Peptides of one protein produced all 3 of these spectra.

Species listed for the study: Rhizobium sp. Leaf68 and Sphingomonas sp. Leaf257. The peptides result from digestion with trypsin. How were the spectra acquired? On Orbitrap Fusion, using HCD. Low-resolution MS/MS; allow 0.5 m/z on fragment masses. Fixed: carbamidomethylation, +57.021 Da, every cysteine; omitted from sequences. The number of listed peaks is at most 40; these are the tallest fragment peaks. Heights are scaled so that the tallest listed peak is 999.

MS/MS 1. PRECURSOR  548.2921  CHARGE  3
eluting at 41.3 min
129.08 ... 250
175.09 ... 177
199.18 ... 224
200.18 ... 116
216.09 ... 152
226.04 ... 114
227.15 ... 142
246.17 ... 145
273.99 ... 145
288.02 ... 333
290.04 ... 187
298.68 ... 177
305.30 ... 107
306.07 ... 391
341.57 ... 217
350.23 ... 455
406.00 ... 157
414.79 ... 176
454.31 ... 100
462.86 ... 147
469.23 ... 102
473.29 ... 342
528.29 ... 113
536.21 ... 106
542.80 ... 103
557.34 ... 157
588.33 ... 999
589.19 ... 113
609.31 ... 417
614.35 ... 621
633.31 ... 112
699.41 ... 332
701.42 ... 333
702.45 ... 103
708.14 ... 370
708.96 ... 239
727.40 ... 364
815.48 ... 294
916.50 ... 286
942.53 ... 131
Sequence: TGRGGQGITNIDNIAR
Est. probability: 99%
Fragment annotation: y1 at 175.09, y2 at 246.17, y4 at 473.29, y5 at 588.33, y6 at 701.42, y7 at 815.48, y8 at 916.50, b6 at 557.34, b7 at 614.35, b8 at 727.40, b9^2+ at 414.79, b10 at 942.53, b11^2+ at 528.29, b14^2+ at 699.41, b10-H2O^2+ at 462.86, y5 13C at 589.19, y6 13C at 702.45

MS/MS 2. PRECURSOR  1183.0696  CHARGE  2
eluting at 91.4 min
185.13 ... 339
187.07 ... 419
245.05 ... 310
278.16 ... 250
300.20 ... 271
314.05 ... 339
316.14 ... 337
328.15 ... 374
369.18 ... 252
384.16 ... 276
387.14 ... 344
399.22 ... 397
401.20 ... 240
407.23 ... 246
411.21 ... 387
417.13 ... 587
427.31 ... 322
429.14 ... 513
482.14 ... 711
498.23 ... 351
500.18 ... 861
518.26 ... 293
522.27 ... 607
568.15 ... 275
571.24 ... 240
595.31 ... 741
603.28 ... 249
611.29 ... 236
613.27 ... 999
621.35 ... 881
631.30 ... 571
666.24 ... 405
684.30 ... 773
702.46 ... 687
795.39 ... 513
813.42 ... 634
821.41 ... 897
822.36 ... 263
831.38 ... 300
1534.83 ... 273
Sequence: ADETTLAEPSDISTISIVDEMK
Est. probability: 99%
Fragment annotation: y2 at 278.16, y3 at 407.23, y4 at 522.27, y5 at 621.35, y7 at 821.41, y14 at 1534.83, b2 at 187.07, b3 at 316.14, b4 at 417.13, b5 at 518.26, b6 at 631.30, b7 at 702.46, b8 at 831.38, b4-H2O at 399.22, b5-H2O at 500.18, b6-H2O at 613.27, b7-H2O at 684.30, b8-H2O at 813.42, a6 or y5-H2O at 603.28, y7 13C at 822.36

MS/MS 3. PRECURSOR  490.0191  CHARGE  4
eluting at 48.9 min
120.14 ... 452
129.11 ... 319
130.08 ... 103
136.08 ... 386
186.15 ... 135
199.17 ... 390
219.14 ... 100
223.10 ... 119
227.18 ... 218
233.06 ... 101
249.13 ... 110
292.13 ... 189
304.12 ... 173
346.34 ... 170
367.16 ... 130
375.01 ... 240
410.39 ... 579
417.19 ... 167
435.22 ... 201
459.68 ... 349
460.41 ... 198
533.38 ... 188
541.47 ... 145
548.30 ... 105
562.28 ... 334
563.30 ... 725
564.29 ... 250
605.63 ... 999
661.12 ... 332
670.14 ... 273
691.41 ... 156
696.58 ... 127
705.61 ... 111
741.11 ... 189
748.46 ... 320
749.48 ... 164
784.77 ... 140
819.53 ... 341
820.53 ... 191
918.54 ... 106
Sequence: ILYSAAESGFVAGKPYRK
Est. probability: 99%
Fragment annotation: y4 at 563.30, y5 at 691.41, y5^2+ at 346.34, y6 at 748.46, y7 at 819.53, y7^2+ at 410.39, y8 at 918.54, y9^2+ at 533.38, y10^2+ at 562.28, y12^2+ at 670.14, y13^2+ at 705.61, y14^2+ at 741.11, y15^2+ at 784.77, b2 at 227.18, b5 at 548.30, y1-H2O at 129.11, y13-H2O^2+ at 696.58, a2 at 199.17, y11^2+ or b12^2+ at 605.63, Imm-F at 120.14, Imm-Y at 136.08, y4 13C at 564.29, y6 13C at 749.48, y7 13C at 820.53

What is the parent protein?
DNA gyrase subunit A (gyrA, A0ABU5LQP7, Sphingomonas sanguinis).

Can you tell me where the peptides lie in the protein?
ADETTLAEPSDISTISIVDEMK (2-23), ILYSAAESGFVAGKPYRK (53-70), TGRGGQGITNIDNIAR (803-818).

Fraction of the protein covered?
In residues: 56 of 916, or 6%.